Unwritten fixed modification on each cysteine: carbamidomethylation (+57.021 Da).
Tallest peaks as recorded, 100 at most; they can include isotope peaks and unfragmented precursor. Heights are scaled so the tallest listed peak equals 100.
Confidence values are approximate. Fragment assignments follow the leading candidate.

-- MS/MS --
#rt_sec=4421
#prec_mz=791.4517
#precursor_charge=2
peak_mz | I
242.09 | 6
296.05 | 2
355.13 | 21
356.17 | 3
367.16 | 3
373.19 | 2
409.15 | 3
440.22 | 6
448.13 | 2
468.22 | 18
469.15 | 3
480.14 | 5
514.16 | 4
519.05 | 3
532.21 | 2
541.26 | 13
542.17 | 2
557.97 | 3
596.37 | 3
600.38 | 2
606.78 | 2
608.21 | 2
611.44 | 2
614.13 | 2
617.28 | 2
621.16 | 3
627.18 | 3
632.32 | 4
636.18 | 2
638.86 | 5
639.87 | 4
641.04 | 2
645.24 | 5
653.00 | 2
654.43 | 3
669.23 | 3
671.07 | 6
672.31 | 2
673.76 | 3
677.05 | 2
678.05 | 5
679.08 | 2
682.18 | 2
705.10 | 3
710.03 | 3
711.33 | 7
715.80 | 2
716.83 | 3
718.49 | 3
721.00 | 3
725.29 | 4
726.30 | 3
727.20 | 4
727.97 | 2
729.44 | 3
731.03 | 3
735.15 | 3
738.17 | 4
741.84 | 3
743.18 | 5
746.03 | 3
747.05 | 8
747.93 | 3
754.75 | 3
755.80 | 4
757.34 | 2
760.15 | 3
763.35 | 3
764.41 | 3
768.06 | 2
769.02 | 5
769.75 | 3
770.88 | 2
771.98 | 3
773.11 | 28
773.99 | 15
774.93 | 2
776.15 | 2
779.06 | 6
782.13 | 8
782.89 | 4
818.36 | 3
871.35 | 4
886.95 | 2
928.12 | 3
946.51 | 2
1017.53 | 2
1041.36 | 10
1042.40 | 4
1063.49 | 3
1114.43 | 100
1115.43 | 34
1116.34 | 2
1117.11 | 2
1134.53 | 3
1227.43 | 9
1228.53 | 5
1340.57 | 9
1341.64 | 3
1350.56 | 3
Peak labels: y11 1114.43 | y11 M+1 1115.43 | b3 355.13 | b4 468.22 | y13 1340.57 | y12 1227.43 | prec-H2O++ 782.13 | b2 242.09 | a4 440.22 | y12 M+1 1228.53 | y6 632.32 | b10 1063.49 | b11 1134.53 | y5 519.05 | y13 M+1 1341.64 | b4 M+1 469.15 | b3 M+1 356.17 | y8 818.36 | a6 608.21 | y4 448.13
Candidates: {"LQIIPAQSVIASDAR": "99%"}
PTMs: none; Elemental formula: C69H120N20O22; Monoisotopic mass: 1580.8886 Da; Precursor error: +0.2 ppm; Share of listed intensity explained: 45%; Backbone bonds with an ion: 7 of 14; Protein match: Phosphate acyltransferase (plsX, P65737); Taxon: Escherichia coli; Residues the ladder does not order: L1-Q2, P5-Q7, S8-V9, S12-R15

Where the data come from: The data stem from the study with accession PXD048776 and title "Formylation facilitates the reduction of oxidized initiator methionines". Origin (species): Escherichia coli. Recorded for this sample: method: C18 nanoLC, Orbitrap Fusion Lumos, positive mode, DDA CID. Protein cleavage by trypsin. Fragment ions were generated by CID. Expect fragment mass errors of up to 0.5 m/z.